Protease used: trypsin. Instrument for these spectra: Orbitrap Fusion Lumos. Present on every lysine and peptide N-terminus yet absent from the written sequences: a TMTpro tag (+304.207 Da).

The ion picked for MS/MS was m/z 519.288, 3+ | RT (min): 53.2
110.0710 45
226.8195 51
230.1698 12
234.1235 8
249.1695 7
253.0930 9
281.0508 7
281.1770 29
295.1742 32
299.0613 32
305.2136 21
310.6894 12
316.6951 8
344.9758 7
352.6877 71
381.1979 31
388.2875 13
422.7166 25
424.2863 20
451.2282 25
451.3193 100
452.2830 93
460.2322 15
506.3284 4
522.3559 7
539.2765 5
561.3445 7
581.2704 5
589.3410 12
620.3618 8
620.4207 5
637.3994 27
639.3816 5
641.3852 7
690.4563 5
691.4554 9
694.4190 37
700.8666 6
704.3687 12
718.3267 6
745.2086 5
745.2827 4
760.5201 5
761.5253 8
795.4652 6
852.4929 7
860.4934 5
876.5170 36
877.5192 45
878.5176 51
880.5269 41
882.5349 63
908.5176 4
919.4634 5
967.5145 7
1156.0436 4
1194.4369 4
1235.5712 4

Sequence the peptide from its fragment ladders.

The neutral mass of the precursor (m/z 519.288, 3+) is 1554.842 Da.

From the C-terminus, the y series, with water plus one proton (19.018) as its origin:
y1 451.3193: +432.3015 = K(+304.21)
y2 637.3994: +186.0801 = W
y3 694.4190: +57.0196 = G
y4 795.4652: +101.0462 = T
y5 852.4929: +57.0277 = G
y6 967.5145: +115.0216 = D
Delta (MH+ - last y): 588.33 = a gap, perhaps F + H, after taking off the terminal +304.21

For the b series, read from the N-terminus and start from a proton (1.007):
b1 452.2830: +451.2757 = F with the terminal +304.21
b2 589.3410: +137.0580 = H
b3 704.3687: +115.0277 = D
b ion 919.4634: +215.0947 = a gap, perhaps N + T, or Q + S
Gap between the last b ion and the whole peptide (MH+, less water): 618.38 = a gap, perhaps K(+304.21) + W

With a calculated mass of 1554.844 Da, FHDGTGWK is the matched peptide.

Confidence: 99%
Labelled peaks: 110.0710 immonium H, 253.0930 int HD, 295.1742 b2^2, 305.2136 intact tag, 310.6894 y2-17^2, 352.6877 b3^2, 381.1979 b4^2, 422.7166 b5-18^2, 424.2863 a1, 451.2282 b6-18^2, 451.3193 y1, 452.2830 b1, 460.2322 b6^2, 561.3445 a2, 589.3410 b2, 637.3994 y2, 694.4190 y3, 704.3687 b3, 795.4652 y4, 852.4929 y5, 919.4634 b6, 967.5145 y6